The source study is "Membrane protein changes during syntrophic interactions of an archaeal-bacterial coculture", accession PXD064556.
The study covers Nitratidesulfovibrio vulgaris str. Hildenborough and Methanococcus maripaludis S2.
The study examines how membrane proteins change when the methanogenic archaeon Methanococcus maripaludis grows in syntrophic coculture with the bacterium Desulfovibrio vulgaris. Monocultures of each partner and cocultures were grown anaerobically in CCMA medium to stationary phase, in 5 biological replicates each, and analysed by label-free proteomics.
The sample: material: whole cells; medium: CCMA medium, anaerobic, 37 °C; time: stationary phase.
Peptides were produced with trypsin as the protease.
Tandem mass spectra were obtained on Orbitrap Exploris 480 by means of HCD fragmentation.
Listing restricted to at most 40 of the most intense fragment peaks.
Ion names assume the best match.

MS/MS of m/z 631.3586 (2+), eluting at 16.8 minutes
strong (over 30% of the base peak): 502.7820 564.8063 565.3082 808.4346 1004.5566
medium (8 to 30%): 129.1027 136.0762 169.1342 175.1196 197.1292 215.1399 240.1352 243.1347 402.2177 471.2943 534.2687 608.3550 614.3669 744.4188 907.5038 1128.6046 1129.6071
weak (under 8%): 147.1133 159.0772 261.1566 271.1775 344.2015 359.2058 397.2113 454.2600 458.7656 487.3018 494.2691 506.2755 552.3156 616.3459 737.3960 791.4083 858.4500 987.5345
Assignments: 502.7820 (y9 2+), 1004.5566 (y9), 808.4346 (y7), 471.2943 (y4), 240.1352 (b3-H2O), 169.1342 (internal VP-CO), 534.2687 (internal PVAEH), 907.5038 (y8), 129.1027 (y1-H2O), 197.1292 (internal VP), 608.3550 (y5), 737.3960 (y6), 552.3156 (y10 2+), 261.1566 (y2), 159.0772 (b2), 147.1133 (y1), 494.2691 (y9-NH3 2+), 987.5345 (y9-NH3), 397.2113 (internal PVAE), 791.4083 (b8)
ID: GTVPVAEHPLNK
How sure: 0.90
Molecular formula: C56H92N16O17
Calculated monoisotopic mass: 1260.6826 Da
Bond coverage: 9 of 11
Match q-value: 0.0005
Protein match: Tetrahydromethanopterin S-methyltransferase subunit H (mtrH, Q6LWY7)
Taxon: Methanococcus maripaludis
Observed mass: 1260.703 Da
Residues whose order the peaks leave open: G1-T2, P9-L10